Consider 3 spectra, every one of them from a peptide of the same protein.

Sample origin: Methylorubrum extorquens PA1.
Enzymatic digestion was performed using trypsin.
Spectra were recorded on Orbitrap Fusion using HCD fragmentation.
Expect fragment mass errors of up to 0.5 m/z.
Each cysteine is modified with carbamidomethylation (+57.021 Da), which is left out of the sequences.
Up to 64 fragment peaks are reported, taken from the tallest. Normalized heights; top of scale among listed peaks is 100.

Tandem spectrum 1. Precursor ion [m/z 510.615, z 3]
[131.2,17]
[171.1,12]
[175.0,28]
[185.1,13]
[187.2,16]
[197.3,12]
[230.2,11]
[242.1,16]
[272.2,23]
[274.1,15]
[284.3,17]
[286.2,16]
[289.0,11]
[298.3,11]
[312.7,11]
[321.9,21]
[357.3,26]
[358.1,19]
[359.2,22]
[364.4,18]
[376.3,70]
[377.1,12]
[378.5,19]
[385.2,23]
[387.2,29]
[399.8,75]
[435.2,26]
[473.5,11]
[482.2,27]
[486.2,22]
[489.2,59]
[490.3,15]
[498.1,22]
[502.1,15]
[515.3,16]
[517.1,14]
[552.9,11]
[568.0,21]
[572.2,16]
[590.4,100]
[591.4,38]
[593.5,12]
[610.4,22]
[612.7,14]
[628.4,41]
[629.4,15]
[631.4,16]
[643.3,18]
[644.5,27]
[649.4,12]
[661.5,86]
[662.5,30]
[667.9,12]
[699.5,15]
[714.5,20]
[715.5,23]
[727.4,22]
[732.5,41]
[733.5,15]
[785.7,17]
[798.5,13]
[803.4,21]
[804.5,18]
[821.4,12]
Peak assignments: 376.3 [y3], 489.2 [y4], 590.4 [y5], 661.5 [y6], 732.5 [y7], 803.4 [y8], 357.3 [b3], 515.3 [b5], 628.4 [b6], 727.4 [b7], 364.4 [b7++], 798.5 [b8], 399.8 [b8++], 272.2 [y2-NH3], 359.2 [y3-NH3], 377.1 [y3 M+1], 490.3 [y4 M+1], 591.4 [y5 M+1], 629.4 [b6 M+1], 662.5 [y6 M+1], 733.5 [y7 M+1]
Putative peptide: IQDSALVAAATLSNR
Conf.: very high, 99%

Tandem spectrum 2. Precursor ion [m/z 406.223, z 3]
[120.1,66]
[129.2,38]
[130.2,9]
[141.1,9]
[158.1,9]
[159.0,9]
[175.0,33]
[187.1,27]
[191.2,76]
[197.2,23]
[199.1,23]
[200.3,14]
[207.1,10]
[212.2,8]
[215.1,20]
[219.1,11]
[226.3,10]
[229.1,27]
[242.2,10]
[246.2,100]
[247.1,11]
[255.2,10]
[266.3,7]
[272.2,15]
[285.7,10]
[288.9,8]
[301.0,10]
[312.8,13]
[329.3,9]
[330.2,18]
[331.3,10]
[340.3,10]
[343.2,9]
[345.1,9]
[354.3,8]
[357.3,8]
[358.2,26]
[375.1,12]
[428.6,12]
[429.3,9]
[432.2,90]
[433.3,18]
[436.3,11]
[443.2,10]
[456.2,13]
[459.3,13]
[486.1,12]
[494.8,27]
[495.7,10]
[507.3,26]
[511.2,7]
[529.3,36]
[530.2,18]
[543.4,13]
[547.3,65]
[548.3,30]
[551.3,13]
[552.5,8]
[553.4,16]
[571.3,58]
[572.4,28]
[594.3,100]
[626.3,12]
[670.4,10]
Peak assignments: 175.0 [y1], 246.2 [y2], 432.2 [y4], 547.3 [y5], 242.2 [b2], 343.2 [b3], 571.3 [b5], 670.4 [b6], 158.1 [y1-NH3], 357.3 [y3-H2O], 358.2 [y3-NH3], 229.1 [y2-NH3 or b4++], 433.3 [y4 M+1], 548.3 [y5 M+1], 572.4 [b5 M+1]
Putative peptide: KITLDVDGEAR
Conf.: very high, 99%

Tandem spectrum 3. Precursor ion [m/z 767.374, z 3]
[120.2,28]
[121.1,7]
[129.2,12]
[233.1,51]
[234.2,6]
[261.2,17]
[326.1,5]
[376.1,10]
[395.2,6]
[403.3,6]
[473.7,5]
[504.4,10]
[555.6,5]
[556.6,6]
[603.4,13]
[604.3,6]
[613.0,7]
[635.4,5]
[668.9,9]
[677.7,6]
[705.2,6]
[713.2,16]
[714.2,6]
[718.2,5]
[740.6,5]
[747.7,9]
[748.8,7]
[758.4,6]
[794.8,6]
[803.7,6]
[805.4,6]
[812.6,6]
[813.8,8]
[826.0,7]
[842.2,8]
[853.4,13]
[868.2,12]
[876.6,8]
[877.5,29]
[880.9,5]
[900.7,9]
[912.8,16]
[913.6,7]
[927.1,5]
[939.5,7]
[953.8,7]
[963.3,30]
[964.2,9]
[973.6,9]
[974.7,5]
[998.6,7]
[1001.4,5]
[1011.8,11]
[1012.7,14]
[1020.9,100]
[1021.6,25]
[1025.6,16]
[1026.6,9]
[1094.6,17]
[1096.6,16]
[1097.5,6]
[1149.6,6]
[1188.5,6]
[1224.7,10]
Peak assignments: 403.3 [y3], 504.4 [y4], 603.4 [y5], 853.4 [y7], 1025.6 [y9], 1096.6 [y10], 1224.7 [y11], 613.0 [y11++], 677.7 [y12++], 713.2 [y13++], 812.6 [y15++], 912.8 [y17++], 963.3 [y18++], 1020.9 [y19++], 261.2 [b2], 376.1 [b3], 805.4 [b7], 876.6 [b8], 868.2 [y16-H2O++], 233.1 [a2], 120.2 [immonium F], 604.3 [y5 M+1], 1026.6 [y9 M+1], 1097.5 [y10 M+1]
Putative peptide: LFDTAEQAAEKAGDSYVTVER
Conf.: very high, 99%

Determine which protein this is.
Chaperone protein ClpB (clpB, B7L2I0).

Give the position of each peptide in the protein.
LFDTAEQAAEKAGDSYVTVER (90-110), IQDSALVAAATLSNR (366-380), KITLDVDGEAR (794-804).

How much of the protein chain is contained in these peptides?
covered=47; length=874 residues; coverage=5%